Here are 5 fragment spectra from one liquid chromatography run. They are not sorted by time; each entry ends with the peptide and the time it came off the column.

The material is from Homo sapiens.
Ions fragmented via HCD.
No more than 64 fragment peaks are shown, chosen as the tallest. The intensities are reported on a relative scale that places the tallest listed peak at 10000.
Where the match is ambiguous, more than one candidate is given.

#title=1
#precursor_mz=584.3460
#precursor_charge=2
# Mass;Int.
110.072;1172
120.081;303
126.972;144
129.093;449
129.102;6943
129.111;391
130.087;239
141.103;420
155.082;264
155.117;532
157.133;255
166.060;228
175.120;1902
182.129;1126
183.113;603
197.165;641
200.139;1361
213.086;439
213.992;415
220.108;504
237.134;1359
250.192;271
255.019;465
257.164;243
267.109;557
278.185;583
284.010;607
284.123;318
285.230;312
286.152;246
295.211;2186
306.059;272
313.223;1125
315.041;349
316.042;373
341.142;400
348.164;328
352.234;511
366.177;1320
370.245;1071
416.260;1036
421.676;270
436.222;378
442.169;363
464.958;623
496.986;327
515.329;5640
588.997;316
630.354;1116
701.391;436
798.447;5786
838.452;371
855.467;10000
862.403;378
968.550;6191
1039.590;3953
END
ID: KAIGPADVIQR (99%)
Assigned peaks: 155.08: int GP | 175.12: y1 | 182.13: b2-H2O | 183.11: b2-NH3 | 200.14: b2 | 284.12: int PAD | 285.23: a3 | 286.15: y2-NH3 | 295.21: b3-H2O | 313.22: b3 | 341.14: int GPAD | 352.23: b4-H2O | 370.25: b4 | 416.26: y3 | 515.33: y4 | 630.35: y5 | 701.39: y6 | 798.45: y7 | 855.47: y8 | 968.55: y9 | 1039.59: y10
tR = 35.5 min

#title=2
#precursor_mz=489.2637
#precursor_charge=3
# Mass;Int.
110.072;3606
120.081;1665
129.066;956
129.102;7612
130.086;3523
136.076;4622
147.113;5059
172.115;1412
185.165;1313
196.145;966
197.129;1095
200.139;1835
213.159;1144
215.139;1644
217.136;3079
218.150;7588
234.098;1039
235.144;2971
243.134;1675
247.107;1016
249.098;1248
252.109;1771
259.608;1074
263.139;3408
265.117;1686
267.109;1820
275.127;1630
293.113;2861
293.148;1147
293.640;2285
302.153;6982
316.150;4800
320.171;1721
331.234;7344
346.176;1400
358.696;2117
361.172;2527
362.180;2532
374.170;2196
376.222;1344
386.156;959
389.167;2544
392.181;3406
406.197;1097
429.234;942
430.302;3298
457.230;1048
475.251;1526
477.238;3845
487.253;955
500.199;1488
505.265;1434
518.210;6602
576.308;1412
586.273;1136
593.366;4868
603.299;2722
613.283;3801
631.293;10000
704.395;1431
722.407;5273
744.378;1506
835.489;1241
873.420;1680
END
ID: GGHHELIEYVIAK (99%)
Assigned peaks: 110.07: imm(H) | 129.10: y1-H2O | 130.09: y1-NH3 | 136.08: imm(Y) | 147.11: y1 | 185.17: int VI-CO | 200.14: y2-H2O | 213.16: int VI | 215.14: int EL-CO | 218.15: y2 | 234.10: b3-H2O | 235.14: int YV-CO | 243.13: int EL | 249.10: int HE-H2O | 252.11: b3 | 259.61: b5²⁺ | 263.14: int YV | 265.12: int EY-CO | 267.11: int HE | 275.13: int HH | 293.11: int EY | 316.15: b6²⁺ | 331.23: y3 | 361.17: a4 | 374.17: int EYV-H2O | 376.22: int YVI | 389.17: b4 | 392.18: int EYV | 406.20: int IEY | 430.30: y4 | 500.20: b5-H2O | 505.27: int IEYV | 518.21: b5 | 593.37: y5 | 603.30: a6 | 613.28: b6-H2O | 631.29: b6 | 704.40: y6-H2O | 722.41: y6 | 744.38: b7 | 835.49: y7 | 873.42: b8
tR = 41.5 min

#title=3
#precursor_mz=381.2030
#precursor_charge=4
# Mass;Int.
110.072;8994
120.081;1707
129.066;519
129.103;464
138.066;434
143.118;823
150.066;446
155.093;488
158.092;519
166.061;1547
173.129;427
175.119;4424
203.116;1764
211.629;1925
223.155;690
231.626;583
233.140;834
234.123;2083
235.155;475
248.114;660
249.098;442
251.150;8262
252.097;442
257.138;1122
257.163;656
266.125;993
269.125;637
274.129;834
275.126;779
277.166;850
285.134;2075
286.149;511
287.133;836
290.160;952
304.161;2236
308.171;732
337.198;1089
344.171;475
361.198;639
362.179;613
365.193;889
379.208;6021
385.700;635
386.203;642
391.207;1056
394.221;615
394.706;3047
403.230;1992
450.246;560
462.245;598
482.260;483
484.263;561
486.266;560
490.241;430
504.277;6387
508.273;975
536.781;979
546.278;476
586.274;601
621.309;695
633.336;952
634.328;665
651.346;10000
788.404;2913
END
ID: IHQAGGGIHFTVER (99%)
Assigned peaks: 110.07: imm(H) | 120.08: imm(F) | 129.07: int AG | 158.09: y1-NH3 | 175.12: y1 | 223.16: a2 | 233.14: b2-H2O | 251.15: b2 | 257.14: int HF-CO | 266.13: int HQ | 285.13: int HF | 286.15: y2-H2O | 287.13: y2-NH3 | 304.16: y2 | 308.17: int GIH | 361.20: b3-H2O | 362.18: b3-NH3 | 365.19: int GGIH | 379.21: b3 | 385.70: y6-H2O²⁺ | 386.20: y3-NH3 | 394.71: y6²⁺ | 403.23: y3 | 450.25: b4 | 486.27: y4-H2O | 490.24: b5-NH3 | 504.28: y4 | 508.27: y9²⁺ | 536.78: y10²⁺ | 546.28: b6-H2O | 621.31: b7 | 633.34: y5-H2O | 651.35: y5 | 788.40: y6
tR = 36.2 min

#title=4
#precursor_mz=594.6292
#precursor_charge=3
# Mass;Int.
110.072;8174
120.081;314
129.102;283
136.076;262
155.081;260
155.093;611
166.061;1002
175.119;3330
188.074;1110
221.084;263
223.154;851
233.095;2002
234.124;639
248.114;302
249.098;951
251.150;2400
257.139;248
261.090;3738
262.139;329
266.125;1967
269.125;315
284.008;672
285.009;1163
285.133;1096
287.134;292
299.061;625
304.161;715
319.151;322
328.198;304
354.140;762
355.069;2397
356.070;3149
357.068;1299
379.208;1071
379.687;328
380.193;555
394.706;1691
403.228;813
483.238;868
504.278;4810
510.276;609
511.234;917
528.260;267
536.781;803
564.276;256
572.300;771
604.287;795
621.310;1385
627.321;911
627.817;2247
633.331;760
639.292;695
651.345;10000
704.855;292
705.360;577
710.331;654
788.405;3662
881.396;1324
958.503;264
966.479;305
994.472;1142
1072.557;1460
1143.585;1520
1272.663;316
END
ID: MEIHQAGGGIHFTVER (99%)
Assigned peaks: 110.07: imm(H) | 120.08: imm(F) | 175.12: y1 | 223.15: int IH-CO | 233.10: a2 | 251.15: int IH | 257.14: int HF-CO | 261.09: b2 | 266.13: int HQ | 285.13: int HF | 287.13: y2-NH3 | 304.16: y2 | 379.21: int IHQ | 380.19: int EIH | 394.71: y6²⁺ | 403.23: y3 | 483.24: a4 | 504.28: y4 | 511.23: b4 | 536.78: y10²⁺ | 572.30: y11²⁺ | 627.32: y12-H2O²⁺ | 627.82: y12-NH3²⁺ | 633.33: y5-H2O | 639.29: b5 | 651.35: y5 | 704.86: y13²⁺ | 710.33: b6 | 788.41: y6 | 881.40: b9 | 958.50: y8 | 966.48: a10 | 994.47: b10 | 1072.56: y10 | 1143.59: y11
tR = 39.8 min

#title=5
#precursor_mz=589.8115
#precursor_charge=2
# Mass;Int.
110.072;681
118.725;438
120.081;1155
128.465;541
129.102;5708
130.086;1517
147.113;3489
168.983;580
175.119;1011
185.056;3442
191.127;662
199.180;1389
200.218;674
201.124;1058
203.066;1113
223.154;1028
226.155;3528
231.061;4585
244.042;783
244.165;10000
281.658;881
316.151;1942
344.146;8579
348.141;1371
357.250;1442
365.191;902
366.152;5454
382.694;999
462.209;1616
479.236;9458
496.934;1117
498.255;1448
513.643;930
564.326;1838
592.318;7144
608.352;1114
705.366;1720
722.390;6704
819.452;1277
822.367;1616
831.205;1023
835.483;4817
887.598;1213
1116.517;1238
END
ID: DDIINNHLPK (99%)
Assigned peaks: 110.07: imm(H) | 129.10: y1-H2O | 130.09: y1-NH3 | 147.11: y1 | 203.07: a2 | 226.16: y2-H2O | 231.06: b2 | 244.17: y2 | 316.15: a3 | 344.15: b3 | 357.25: y3 | 365.19: int NHL | 366.15: int NNH | 479.24: int INNH | 608.35: y5 | 705.37: y6-NH3 | 722.39: y6 | 822.37: b7 | 835.48: y7
tR = 36.5 min